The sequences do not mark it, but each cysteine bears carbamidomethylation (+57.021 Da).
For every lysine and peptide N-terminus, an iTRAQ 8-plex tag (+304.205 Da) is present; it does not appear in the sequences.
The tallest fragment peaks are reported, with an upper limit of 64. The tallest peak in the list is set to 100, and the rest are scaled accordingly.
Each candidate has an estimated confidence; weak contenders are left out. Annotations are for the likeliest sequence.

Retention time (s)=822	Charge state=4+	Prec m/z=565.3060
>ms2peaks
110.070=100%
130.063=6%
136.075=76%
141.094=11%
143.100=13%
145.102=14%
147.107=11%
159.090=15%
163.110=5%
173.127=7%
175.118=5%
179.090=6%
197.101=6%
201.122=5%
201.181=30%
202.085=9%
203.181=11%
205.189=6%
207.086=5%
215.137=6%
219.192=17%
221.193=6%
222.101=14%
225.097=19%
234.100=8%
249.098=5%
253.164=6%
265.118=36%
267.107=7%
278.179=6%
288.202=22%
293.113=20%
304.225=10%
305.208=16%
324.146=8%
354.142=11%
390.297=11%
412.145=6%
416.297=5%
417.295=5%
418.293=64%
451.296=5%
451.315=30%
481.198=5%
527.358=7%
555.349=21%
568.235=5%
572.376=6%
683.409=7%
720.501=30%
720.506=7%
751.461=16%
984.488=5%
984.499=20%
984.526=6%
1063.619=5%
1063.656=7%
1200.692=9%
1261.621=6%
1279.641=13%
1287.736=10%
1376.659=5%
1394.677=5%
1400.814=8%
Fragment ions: 451.315 is y1 | 751.461 is y5 | 418.293 is b1 | 555.349 is b2 | 278.179 is b2(2+) | 683.409 is b3 | 984.499 is b6 | 1394.677 is b9 | 1376.659 is b9-H2O | 390.297 is a1 | 527.358 is a2 | 110.070 is Imm-H | 159.090 is Imm-W | 305.208 is tag ion
Top hit: LHQGEDWHSIGGSVK (99%)
PTMs: only the fixed ones | Theoretical neutral mass: 2257.2065 Da | Mass error: -5.1 ppm | Share of listed intensity explained: 36% | Cleavages seen: 7 of 14 | Precursor neutral mass: 2257.195 Da | Residues the ladder does not order: G4-D6, W7-S9, G11-V14

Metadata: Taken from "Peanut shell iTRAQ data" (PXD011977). Organism(s): Arachis hypogaea. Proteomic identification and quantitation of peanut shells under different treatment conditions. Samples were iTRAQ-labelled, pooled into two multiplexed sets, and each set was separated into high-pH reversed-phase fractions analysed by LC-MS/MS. The sample: run type: fraction series; material: shell; extract: high-pH reversed-phase peptide fraction; itraq channels: mixed treatment conditions. Digestion: trypsin. The instrument in this experiment was TripleTOF 5600.